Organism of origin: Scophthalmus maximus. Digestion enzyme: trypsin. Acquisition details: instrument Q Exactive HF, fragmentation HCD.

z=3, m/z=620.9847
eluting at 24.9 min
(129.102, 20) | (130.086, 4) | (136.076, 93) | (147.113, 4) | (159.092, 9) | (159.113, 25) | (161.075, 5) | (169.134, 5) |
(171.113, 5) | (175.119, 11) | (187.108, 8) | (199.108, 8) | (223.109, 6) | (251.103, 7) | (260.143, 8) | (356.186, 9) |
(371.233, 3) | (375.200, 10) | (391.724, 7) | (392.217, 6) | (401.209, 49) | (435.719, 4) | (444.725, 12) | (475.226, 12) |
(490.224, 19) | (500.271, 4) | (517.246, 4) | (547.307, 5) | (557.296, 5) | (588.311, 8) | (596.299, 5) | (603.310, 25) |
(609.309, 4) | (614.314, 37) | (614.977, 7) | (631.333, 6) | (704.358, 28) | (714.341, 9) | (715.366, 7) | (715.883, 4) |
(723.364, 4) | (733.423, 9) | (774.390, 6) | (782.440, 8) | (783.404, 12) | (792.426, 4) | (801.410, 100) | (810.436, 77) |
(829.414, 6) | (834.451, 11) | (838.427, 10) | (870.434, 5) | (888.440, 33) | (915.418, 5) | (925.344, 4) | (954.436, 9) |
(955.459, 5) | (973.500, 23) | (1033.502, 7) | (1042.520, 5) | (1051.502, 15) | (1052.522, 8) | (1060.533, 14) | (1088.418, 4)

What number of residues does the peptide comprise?
A total of 17 residues.

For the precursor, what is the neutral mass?
From (m/z − 1.00728) × 3 we get 1859.932 Da.

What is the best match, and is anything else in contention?
KLEEGGPVYSPTLDAER
Estimated confidence: 0.99

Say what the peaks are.
imm(Y) (136.076), int(PT-CO) (171.113), y1 (175.119), int(PT) (199.108), int(YS-CO) (223.109), int(YS) (251.103), b7(2+) (356.186), b3 (371.233), y3 (375.200), y7(2+) (401.209), y8-H2O(2+) (435.719), y8(2+) (444.725), y4 (490.224), b4 (500.271), y9-H2O(2+) (517.246), b5 (557.296), b6-H2O (596.299), y5 (603.310), b6 (614.314), prec-H2O(3+) (614.977), y6 (704.358), a8 (782.440), y7-H2O (783.404), b8-H2O (792.426), y7 (801.410), b8 (810.436), y8-H2O (870.434), y8 (888.440), b9 (973.500), y9-H2O (1033.502), b10-H2O (1042.520), y9 (1051.502), b10 (1060.533)

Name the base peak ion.
It is y7 at m/z 801.410: the last 7 residues (PTLDAER), charge 1+.

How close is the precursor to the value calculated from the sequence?
That is an error of +3.1 ppm, since the calculated m/z is 620.9828.